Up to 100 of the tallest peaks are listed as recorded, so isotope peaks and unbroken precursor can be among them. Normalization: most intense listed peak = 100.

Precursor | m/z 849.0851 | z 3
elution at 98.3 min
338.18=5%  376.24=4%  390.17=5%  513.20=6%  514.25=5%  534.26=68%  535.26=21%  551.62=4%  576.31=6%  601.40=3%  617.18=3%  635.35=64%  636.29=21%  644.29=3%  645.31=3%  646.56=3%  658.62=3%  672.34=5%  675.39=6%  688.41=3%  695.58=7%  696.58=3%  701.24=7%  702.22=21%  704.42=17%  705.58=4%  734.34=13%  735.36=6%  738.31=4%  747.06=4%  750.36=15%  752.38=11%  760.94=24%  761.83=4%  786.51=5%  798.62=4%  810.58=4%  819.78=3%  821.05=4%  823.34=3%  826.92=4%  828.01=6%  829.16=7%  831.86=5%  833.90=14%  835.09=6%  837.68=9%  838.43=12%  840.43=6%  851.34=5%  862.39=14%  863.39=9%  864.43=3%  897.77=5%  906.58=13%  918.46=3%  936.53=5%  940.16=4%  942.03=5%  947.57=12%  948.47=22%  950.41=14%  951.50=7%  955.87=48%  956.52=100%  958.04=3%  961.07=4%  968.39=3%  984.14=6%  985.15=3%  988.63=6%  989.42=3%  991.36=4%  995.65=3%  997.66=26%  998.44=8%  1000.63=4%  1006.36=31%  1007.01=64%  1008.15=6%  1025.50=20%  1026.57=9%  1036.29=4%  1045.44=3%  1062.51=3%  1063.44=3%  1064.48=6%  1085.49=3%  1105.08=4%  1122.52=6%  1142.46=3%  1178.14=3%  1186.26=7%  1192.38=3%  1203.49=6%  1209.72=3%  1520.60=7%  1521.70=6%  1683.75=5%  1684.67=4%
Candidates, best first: {"[+229.1629]-C[+57.0215]PNSYVNNNDIYQVTPVYR": "confident"}
PTMs: a TMT 6/10/11-plex tag on the N-terminus and carbamidomethylation on C1; Theoretical neutral mass: 2544.2270 Da; Mass error: +2.5 ppm; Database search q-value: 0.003; Protein match: Tubulointerstitial nephritis antigen-like (TINAGL1, Q9GZM7); Protein positions: 327-345; Species: Homo sapiens; Observed mass: 2544.233 Da; Specificity: one end was not made by the enzyme; Order not fixed by the main ion series: P2-N3, N8-D10, P16-V17, Y18-R19
Annotated peaks: 338.18: y2, 390.17: b1, 513.20: y8(2+), 534.26: y4, 535.26: y4 13C, 601.40: b3, 635.35: y5, 636.29: y5 13C, 688.41: b4, 704.42: b10(2+), 734.34: y6, 735.36: y6 13C, 760.94: b11(2+), 851.34: b5, 862.39: y7, 863.39: y7 13C, 906.58: b13(2+), 950.41: b6, 951.50: b6 13C, 955.87: b14(2+), 997.66: b15-H2O(2+), 1006.36: b15(2+), 1025.50: y8, 1026.57: y8 13C, 1064.48: b7, 1520.60: b11, 1521.70: b11 13C, 1683.75: b12, 1684.67: b12 13C

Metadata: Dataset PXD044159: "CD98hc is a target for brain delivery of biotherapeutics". Sample origin: Homo sapiens. Proteins were subjected to digestion with trypsin. Instrument used: Orbitrap Fusion. Fragmentation used: CID. MS2 resolution: low (0.5 m/z tolerance).